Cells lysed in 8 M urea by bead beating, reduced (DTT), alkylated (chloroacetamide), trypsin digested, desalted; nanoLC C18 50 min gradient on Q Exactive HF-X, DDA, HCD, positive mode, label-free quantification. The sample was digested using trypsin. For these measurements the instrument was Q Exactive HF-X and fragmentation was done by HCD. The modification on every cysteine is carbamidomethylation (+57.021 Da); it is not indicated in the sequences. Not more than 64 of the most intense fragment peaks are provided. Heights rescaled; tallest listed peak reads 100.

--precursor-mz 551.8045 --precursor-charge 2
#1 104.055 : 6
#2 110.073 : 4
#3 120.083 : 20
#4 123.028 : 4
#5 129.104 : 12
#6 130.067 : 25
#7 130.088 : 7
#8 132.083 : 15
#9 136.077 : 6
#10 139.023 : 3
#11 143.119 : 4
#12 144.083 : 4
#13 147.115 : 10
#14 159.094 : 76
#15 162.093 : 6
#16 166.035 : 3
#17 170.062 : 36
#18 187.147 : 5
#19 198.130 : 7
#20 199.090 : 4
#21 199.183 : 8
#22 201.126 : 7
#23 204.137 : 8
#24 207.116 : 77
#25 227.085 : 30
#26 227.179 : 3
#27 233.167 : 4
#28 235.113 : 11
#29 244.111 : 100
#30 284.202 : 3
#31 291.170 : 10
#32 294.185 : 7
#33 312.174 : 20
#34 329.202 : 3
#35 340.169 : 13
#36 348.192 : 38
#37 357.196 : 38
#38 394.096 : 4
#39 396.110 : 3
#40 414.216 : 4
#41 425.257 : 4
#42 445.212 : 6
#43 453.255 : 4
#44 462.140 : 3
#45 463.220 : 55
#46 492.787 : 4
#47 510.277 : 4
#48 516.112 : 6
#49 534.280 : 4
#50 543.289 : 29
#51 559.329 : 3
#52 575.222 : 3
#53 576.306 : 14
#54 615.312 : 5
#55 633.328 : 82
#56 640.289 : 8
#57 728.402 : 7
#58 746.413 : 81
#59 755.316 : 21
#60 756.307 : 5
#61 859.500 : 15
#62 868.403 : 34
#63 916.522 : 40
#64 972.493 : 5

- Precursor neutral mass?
  (m/z − 1.00728) × 2 = 1101.594 Da.

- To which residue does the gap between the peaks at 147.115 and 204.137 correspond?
  The spacing comes out at 57.022. That corresponds to glycine (G), residue mass 57.021.

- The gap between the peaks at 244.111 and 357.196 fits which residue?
  Taking the difference yields 113.085, in agreement with leucine or isoleucine (L/I), residue mass 113.084.

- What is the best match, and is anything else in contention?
  * WGILGLN(+0.98)GSGK | 0.99

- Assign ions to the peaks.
  * 129.104 = y1-H2O
* 130.088 = y1-NH3
* 147.115 = y1
* 159.094 = imm(W)
* 199.183 = IL-CO internal
* 204.137 = y2
* 227.179 = IL internal
* 244.111 = b2
* 284.202 = GIL internal
* 291.170 = y3
* 329.202 = a3
* 348.192 = y4
* 357.196 = b3
* 445.212 = y5-H2O
* 463.220 = y5
* 543.289 = prec-NH3^2
* 576.306 = y6
* 615.312 = y7-H2O
* 633.328 = y7
* 728.402 = y8-H2O
* 746.413 = y8
* 859.500 = y9
* 916.522 = y10

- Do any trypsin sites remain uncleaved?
  Zero missed sites.